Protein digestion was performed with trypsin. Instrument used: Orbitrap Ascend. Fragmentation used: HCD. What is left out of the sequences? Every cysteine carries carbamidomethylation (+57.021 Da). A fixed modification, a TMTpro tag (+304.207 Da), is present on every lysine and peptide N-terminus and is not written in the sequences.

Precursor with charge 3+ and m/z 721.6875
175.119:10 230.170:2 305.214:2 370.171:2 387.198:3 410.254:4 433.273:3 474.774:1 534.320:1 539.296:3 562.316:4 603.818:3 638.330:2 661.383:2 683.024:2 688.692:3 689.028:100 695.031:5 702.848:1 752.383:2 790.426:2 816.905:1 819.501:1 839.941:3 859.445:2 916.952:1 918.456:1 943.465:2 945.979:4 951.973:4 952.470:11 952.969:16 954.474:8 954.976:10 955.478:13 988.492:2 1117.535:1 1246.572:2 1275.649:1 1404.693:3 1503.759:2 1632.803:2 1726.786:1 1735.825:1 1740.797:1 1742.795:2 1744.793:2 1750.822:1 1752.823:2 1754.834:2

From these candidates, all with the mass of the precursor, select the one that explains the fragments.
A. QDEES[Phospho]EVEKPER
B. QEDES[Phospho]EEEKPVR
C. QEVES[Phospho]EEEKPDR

Choose C, QEVES[Phospho]EEEKPDR.

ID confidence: 0.99
Peak identities: 689.03 (p-H3PO4+++), 175.12 (y1+), 410.25 (y4++), 945.98 (b11-H3PO4++), 562.32 (b2+), 387.20 (y3+), 1404.69 (y9-H3PO4+), 839.94 (b9-H3PO4++), 433.27 (b1+), 539.30 (y6++), 603.82 (y7++), 790.43 (b4+), 752.38 (y10-H3PO4++), 661.38 (b3+), 370.17 (y3-NH3+), 305.21 (tag ion), 1246.57 (b8-H3PO4+), 859.45 (b5-H3PO4+), 988.49 (b6-H3PO4+), 1632.80 (y11-H3PO4+), 1503.76 (y10-H3PO4+), 638.33 (y8-H3PO4++), 816.91 (y11-H3PO4++), 474.77 (y5++), 534.32 (a2+), 702.85 (y9-H3PO4++), 1275.65 (y8-H3PO4+), 819.50 (y4+), 1117.54 (b7-H3PO4+)